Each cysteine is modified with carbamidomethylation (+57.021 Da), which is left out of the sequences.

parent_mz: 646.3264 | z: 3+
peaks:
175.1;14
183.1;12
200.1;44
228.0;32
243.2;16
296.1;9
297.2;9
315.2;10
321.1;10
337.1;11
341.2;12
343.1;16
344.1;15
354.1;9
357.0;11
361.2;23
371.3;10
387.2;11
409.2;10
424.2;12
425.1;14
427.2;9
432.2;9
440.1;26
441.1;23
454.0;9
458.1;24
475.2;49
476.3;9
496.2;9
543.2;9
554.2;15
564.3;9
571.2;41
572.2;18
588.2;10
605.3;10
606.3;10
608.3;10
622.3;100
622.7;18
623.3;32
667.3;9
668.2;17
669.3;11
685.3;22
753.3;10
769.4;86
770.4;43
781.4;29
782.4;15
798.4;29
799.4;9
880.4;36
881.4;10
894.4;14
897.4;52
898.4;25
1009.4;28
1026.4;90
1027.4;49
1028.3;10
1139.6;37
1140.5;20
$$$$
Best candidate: NLSQQNLLEQFFNWR (prob. 0.99)
Error: -0.9 ppm; Share of listed intensity explained: 66%; Bonds covered: 12 of 14; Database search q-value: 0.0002; Source protein: Pyridine nucleotide-disulphide oxidoreductase dimerisation region (Tery_3348, Q10Z74)
Explained peaks:
m/z 175.1: y1
m/z 200.1: a2
m/z 228.0: b2
m/z 315.2: b3
m/z 343.1: y2-H2O or b6^2+
m/z 361.2: y2
m/z 475.2: y3
m/z 476.3: y3 13C
m/z 543.2: a5
m/z 554.2: b5-NH3
m/z 571.2: b5
m/z 572.2: b5 13C
m/z 605.3: y4-NH3
m/z 622.3: y4
m/z 667.3: b6-H2O
m/z 685.3: b6
m/z 769.4: y5
m/z 770.4: y5 13C
m/z 798.4: b7
m/z 799.4: b7 13C
m/z 880.4: y6-NH3
m/z 881.4: y6-NH3 13C
m/z 897.4: y6
m/z 898.4: y6 13C
m/z 1009.4: y7-NH3
m/z 1026.4: y7
m/z 1027.4: y7 13C
m/z 1139.6: y8
m/z 1140.5: y8 13C

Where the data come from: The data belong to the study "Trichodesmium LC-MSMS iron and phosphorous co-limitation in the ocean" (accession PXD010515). The sample material stems from Trichodesmium erythraeum IMS101. Recorded for this sample: strain: IMS101. Proteins were subjected to digestion with trypsin. MS instrument: Orbitrap Fusion. Fragment masses are of low resolution, good to about 0.5 m/z.